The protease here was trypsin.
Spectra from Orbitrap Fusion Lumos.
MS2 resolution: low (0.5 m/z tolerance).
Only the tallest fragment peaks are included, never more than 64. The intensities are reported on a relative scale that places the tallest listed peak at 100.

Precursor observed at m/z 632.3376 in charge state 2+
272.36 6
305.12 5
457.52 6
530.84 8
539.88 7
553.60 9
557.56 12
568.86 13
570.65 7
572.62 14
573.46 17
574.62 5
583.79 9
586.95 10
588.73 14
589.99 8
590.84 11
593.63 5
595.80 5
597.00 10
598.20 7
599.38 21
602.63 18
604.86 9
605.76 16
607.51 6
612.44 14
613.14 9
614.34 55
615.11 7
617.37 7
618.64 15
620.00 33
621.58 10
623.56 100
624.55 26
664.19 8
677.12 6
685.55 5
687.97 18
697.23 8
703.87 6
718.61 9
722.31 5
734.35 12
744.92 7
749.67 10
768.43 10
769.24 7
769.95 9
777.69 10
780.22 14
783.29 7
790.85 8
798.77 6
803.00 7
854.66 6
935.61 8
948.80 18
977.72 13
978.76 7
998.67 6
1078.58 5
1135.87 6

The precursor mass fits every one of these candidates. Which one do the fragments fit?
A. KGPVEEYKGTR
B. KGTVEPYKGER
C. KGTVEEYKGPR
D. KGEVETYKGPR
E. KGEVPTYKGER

C fits best.

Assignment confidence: secure, 99%
Matched peaks: y2 272.36; y4 457.52; parent-H2O++ 623.56; y6 749.67; b8 935.61; y8 977.72; y8 13C 978.76; y9 1078.58; y10 1135.87